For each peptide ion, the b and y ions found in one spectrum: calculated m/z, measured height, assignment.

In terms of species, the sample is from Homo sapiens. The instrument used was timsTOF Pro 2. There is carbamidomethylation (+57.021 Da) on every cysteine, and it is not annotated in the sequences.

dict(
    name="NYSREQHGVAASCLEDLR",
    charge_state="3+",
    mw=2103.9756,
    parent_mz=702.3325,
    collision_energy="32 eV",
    peak_mz=[536.25, 571.77, 607.29, 778.35, 805.39, 892.42, 909.40, 914.44, 915.41, 1034.49],
    y=[628, 609, 686, 590, 695, 238, 1000, 438, 428, 781],
    label=["b9^2", "b10^2", "b11^2", "b6", "y6", "y7", "b16^2", "y16^2", "b7", "y9"]
)

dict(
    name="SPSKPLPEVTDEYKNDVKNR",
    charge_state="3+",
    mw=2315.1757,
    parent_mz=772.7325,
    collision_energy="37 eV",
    peak_mz=[289.16, 400.22, 437.25, 518.78, 583.30, 910.46, 935.52, 950.47, 958.99, 1023.04, 1066.55, 1151.59],
    y=[622, 563, 941, 1000, 496, 361, 756, 866, 555, 647, 689, 479],
    label=["y2", "b4", "y7^2", "y8^2", "y9^2", "y15^2", "b9", "b17^2", "y16^2", "y17^2", "y18^2", "b11"]
)

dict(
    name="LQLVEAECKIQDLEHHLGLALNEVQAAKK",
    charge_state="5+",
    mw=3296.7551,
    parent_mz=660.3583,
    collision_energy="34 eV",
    peak_mz=[355.23, 387.23, 545.34, 621.36, 644.41, 677.91, 773.45, 887.49, 1057.54, 1241.72, 1358.22],
    y=[268, 608, 1000, 569, 399, 654, 327, 405, 288, 59, 59],
    label=["b3", "y7^2", "y5", "y12^2", "y6", "y13^2", "y7", "y8", "b18^2", "y12", "y24^2"]
)

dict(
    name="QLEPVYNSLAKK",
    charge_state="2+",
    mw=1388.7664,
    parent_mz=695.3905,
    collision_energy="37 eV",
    peak_mz=[242.15, 275.21, 371.19, 459.33, 546.36, 660.40, 823.47, 922.54, 1019.59, 1148.63, 1243.67],
    y=[820, 1000, 708, 910, 775, 562, 584, 629, 607, 798, 214],
    label=["b2", "y2", "b3", "y4", "y5", "y6", "y7", "y8", "y9", "y10", "b11"]
)